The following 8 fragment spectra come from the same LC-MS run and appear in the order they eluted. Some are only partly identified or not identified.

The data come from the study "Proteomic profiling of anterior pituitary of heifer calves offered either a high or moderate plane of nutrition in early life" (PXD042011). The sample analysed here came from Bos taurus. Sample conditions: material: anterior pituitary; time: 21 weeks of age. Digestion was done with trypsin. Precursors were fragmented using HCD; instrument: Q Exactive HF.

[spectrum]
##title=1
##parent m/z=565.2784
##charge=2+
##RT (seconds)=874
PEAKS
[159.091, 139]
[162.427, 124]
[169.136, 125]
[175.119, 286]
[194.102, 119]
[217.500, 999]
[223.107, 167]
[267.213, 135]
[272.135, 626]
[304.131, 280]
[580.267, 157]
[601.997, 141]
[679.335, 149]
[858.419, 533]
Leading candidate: RDPGAGQSWR
Estimated confidence: 60%
Explained peaks:
| m/z | ion |
|---|---|
| 159.091 | imm. W |
| 175.119 | y_1 |
| 272.135 | b_2 |
| 858.419 | y_8 |

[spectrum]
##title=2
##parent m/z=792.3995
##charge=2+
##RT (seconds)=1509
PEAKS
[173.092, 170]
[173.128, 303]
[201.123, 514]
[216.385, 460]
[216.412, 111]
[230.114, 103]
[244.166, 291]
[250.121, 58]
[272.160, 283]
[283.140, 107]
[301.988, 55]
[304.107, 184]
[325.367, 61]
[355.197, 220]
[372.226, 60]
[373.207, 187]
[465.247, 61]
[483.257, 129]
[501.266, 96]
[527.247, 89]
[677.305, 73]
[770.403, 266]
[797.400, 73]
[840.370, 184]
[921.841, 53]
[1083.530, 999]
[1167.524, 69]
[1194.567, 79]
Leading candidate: SLATQPSEPNSEVPK
Estimated confidence: 90%
PTMs: none; Calculated monoisotopic mass: 1582.7839 Da; Cleavages seen: 6 of 14; From protein: FERM, ARHGEF and pleckstrin domain-containing protein 1 (FARP1, A0ABI0P3S2)
Explained peaks:
| m/z | ion |
|---|---|
| 173.092 | AT internal |
| 173.128 | a_2 |
| 201.123 | b_2 |
| 230.114 | TQ internal |
| 244.166 | y_2 |
| 272.160 | b_3 |
| 355.197 | b_4-H2O |
| 373.207 | b_4 |
| 483.257 | b_5-H2O |
| 501.266 | b_5 |
| 527.247 | PNSEV internal |
| 770.403 | y_7 |
| 1083.530 | y_10 |
| 1194.567 | y_11-NH3 |

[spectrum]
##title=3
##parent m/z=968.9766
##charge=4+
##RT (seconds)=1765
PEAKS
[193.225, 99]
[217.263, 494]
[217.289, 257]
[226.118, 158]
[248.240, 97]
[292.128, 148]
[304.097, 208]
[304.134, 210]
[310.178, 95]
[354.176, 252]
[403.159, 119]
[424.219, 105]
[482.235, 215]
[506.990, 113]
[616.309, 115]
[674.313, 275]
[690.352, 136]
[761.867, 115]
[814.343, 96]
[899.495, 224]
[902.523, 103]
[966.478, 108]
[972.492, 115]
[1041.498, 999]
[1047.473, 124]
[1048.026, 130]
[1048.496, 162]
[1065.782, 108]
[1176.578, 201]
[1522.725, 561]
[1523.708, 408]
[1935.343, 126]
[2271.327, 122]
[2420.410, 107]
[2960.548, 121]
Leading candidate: RPQEQQQPHHIPASTPVYQQPQQQPAAQSYGGYK
Estimated confidence: 60%
Explained peaks:
| m/z | ion |
|---|---|
| 310.178 | y_2 |
| 354.176 | QQP internal |
| 424.219 | y_4 |
| 482.235 | QQQP internal |
| 616.309 | PVYQQ internal |
| 674.313 | y_6 |
| 690.352 | b_11++ |
| 761.867 | y_14++ |
| 1041.498 | y_10 |
| 1048.026 | b_18++ |
| 1522.725 | y_14 |

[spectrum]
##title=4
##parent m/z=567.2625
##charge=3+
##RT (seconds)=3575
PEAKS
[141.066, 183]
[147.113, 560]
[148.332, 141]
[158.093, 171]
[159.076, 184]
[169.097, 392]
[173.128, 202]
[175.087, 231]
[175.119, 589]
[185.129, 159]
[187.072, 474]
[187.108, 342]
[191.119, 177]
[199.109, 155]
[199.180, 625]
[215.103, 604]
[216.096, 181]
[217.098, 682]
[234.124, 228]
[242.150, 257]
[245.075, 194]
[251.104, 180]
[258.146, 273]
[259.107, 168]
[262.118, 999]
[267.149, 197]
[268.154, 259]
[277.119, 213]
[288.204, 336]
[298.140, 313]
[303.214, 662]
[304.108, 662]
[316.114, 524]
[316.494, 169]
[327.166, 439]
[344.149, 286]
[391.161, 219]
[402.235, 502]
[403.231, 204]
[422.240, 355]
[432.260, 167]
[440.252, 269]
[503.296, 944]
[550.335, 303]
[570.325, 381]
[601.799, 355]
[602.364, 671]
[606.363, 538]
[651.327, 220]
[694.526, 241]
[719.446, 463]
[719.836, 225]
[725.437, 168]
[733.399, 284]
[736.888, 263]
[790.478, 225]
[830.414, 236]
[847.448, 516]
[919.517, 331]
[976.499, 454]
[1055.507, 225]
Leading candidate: FNADEFENMVAEKR
Estimated confidence: 99%
PTMs: none; Calculated monoisotopic mass: 1698.7672 Da; Cleavages seen: 9 of 13; From protein: Large ribosomal subunit protein uL16 (RPL10, Q9XSI3)
Explained peaks:
| m/z | ion |
|---|---|
| 158.093 | y_1-NH3 |
| 175.119 | y_1 |
| 234.124 | a_2 |
| 262.118 | b_2 |
| 303.214 | y_2 |
| 316.114 | ADE internal |
| 391.161 | FEN internal |
| 432.260 | y_3 |
| 503.296 | y_4 |
| 602.364 | y_5 |
| 719.836 | y_12++ |
| 733.399 | y_6 |
| 830.414 | y_7-NH3 |
| 847.448 | y_7 |
| 976.499 | y_8 |
Probably co-isolated: VDEAIALFQK [z=2] - y_1 147.113, b_2 215.103, b_3 344.149, y_3 422.240, y_5 606.363, y_6 719.446

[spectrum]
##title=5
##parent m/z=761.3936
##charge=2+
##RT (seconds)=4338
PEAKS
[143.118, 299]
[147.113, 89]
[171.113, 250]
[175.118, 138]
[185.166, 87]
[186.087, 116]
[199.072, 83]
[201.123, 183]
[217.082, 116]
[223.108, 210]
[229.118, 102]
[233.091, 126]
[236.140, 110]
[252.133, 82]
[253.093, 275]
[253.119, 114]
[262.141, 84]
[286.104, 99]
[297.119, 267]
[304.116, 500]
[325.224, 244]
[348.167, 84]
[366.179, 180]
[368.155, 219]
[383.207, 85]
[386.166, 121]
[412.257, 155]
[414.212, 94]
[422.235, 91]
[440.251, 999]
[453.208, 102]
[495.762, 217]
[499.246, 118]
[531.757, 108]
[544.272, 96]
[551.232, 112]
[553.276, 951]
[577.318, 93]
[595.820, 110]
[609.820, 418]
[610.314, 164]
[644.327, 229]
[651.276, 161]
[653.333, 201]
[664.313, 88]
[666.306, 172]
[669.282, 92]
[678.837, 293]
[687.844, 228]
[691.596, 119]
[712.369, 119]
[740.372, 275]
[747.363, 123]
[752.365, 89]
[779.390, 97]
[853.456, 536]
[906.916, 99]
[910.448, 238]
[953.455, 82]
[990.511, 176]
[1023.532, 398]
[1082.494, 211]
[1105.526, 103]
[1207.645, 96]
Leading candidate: EGQAIIFVIDSSDK
Estimated confidence: 99%
PTMs: none; Calculated monoisotopic mass: 1520.7722 Da; Cleavages seen: 8 of 13; From protein: ADP-ribosylation factor-like protein 6 (ARL6, Q0IIM2)
Explained peaks:
| m/z | ion |
|---|---|
| 147.113 | y_1 |
| 262.141 | y_2 |
| 297.119 | b_3-H2O |
| 368.155 | b_4-H2O |
| 386.166 | b_4 |
| 499.246 | b_5 |
| 551.232 | y_5 |
| 595.820 | y_11-NH3++ |
| 664.313 | y_6 |
| 910.448 | y_8 |
| 1023.532 | y_9 |
| 1207.645 | y_11 |

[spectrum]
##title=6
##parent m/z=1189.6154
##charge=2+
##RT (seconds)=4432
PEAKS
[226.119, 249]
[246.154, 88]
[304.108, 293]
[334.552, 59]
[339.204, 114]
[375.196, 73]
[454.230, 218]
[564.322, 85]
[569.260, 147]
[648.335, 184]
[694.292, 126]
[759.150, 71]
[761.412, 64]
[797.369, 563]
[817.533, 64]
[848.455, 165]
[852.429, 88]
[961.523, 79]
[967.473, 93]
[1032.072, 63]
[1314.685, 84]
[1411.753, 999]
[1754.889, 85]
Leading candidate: VAPQLDDLDPPQQISISSVEAR
Estimated confidence: 90%
PTMs: none; Calculated monoisotopic mass: 2377.2125 Da; Cleavages seen: 10 of 21; From protein: Laminin subunit alpha-2 (LAMA2, F1MMT2)
Explained peaks:
| m/z | ion |
|---|---|
| 226.119 | PQ internal |
| 246.154 | y_2 |
| 339.204 | PQL internal |
| 375.196 | y_3 |
| 454.230 | PQLD internal |
| 648.335 | y_6 |
| 761.412 | y_7 |
| 848.455 | y_8 |
| 852.429 | b_8 |
| 961.523 | y_9 |
| 967.473 | b_9 |
| 1314.685 | y_12 |
| 1411.753 | y_13 |
| 1754.889 | y_16 |

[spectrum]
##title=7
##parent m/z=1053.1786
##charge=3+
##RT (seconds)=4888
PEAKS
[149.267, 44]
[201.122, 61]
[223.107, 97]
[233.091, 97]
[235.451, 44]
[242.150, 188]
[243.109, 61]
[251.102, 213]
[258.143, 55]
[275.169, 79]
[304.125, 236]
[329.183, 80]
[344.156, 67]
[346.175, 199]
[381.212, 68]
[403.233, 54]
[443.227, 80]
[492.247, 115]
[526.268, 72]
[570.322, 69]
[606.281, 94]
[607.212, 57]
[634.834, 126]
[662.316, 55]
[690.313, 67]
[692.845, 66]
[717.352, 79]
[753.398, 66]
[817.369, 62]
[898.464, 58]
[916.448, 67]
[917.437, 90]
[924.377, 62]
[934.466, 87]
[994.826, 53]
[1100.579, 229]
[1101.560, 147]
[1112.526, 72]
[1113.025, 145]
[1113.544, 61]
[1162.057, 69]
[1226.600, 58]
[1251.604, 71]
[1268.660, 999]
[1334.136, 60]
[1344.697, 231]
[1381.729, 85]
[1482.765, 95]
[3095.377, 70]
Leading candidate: YSIQNTQVAFC(cam)FSETIPAPTGKNEAQQK
Estimated confidence: 90%
PTMs: carbamidomethylation on C11; Calculated monoisotopic mass: 3156.5186 Da; Cleavages seen: 12 of 27
Explained peaks:
| m/z | ion |
|---|---|
| 201.122 | SI internal |
| 223.107 | a_2 |
| 233.091 | b_2-H2O |
| 242.150 | IQ internal |
| 243.109 | QN internal |
| 251.102 | b_2 |
| 258.143 | y_2-NH3 |
| 275.169 | y_2 |
| 329.183 | SIQ internal |
| 344.156 | QNT internal |
| 346.175 | b_3-H2O |
| 403.233 | y_3 |
| 443.227 | y_8-NH3++ |
| 492.247 | b_4 |
| 606.281 | b_5 |
| 634.834 | y_12++ |
| 690.313 | b_6-NH3 |
| 717.352 | y_6 |
| 817.369 | b_7-H2O |
| 916.448 | b_8-H2O |
| 917.437 | b_8-NH3 |
| 934.466 | b_8 |
| 1100.579 | y_10 |
| 1112.526 | y_20++ |
| 1113.025 | y_20++ isotope |
| 1162.057 | y_21++ |
| 1268.660 | y_12 |
| 1334.136 | b_24-NH3++ |
| 1381.729 | y_13 |
| 1482.765 | y_14 |

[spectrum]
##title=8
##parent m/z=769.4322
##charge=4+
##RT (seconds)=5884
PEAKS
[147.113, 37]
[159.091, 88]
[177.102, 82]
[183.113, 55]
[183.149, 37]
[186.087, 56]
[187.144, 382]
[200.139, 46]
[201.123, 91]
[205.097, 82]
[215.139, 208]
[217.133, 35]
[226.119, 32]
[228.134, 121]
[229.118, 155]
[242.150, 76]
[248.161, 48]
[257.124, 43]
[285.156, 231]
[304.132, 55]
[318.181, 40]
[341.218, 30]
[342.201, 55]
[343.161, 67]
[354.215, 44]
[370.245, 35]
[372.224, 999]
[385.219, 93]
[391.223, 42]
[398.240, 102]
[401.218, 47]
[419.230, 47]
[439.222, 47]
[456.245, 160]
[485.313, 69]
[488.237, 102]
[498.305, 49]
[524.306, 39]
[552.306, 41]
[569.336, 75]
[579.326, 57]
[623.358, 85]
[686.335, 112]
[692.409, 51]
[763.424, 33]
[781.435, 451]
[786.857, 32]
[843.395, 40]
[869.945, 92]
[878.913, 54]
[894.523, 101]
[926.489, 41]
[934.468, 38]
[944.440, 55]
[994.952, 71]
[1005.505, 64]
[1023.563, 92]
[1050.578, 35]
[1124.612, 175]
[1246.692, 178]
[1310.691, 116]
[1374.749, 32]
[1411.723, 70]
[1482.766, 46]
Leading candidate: TILQADLPQHDIEILKPVNMLLYIQR
Estimated confidence: 60%
Explained peaks:
| m/z | ion |
|---|---|
| 187.144 | a_2 |
| 215.139 | b_2 |
| 579.326 | y_4 |
| 692.409 | y_5 |
| 1050.578 | y_8 |
| 1246.692 | y_10 |
Probably co-isolated: LDLNLGAQATWTELPWLHTK [z=3] - y_1 147.113, b_2 229.118, y_2 248.161, b_3 342.201, y_3 385.219, b_4 456.245, y_4 498.305, y_6 781.435, y_7 894.523, y_8 1023.563, y_9 1124.612, y_10 1310.691, y_12 1482.766